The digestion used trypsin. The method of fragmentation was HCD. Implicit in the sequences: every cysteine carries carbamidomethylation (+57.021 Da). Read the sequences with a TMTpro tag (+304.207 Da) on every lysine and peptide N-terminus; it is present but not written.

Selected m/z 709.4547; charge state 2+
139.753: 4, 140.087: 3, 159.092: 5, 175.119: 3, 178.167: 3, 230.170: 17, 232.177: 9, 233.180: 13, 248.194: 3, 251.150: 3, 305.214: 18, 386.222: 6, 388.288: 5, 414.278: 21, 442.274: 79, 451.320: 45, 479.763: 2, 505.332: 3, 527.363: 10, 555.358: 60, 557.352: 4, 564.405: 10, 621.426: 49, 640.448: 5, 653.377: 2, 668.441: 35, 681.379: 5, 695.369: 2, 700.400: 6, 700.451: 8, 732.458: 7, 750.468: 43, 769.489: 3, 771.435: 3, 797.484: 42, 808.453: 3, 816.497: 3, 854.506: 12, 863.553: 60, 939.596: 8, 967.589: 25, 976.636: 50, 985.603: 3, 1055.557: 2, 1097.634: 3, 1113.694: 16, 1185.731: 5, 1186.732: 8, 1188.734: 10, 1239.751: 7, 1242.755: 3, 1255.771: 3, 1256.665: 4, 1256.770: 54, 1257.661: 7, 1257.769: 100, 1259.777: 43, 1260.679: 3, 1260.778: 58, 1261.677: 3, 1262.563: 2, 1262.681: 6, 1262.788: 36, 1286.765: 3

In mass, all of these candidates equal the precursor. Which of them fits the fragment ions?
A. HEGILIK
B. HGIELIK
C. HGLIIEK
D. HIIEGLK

D, that is, HIIEGLK. Matched ions (b and y): 6 for A, 6 for B, 4 for C and 12 for D.

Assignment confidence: 99%
Labelled peaks: 305.21 tag ion, 414.28 a1, 442.27 b1, 451.32 y1, 527.36 a2, 555.36 b2, 564.41 y2, 621.43 y3, 640.45 a3, 668.44 b3, 700.45 prec-H2O++, 732.46 y4-H2O, 750.47 y4, 769.49 a4, 797.48 b4, 854.51 b5, 863.55 y5, 939.60 a6, 967.59 b6, 976.64 y6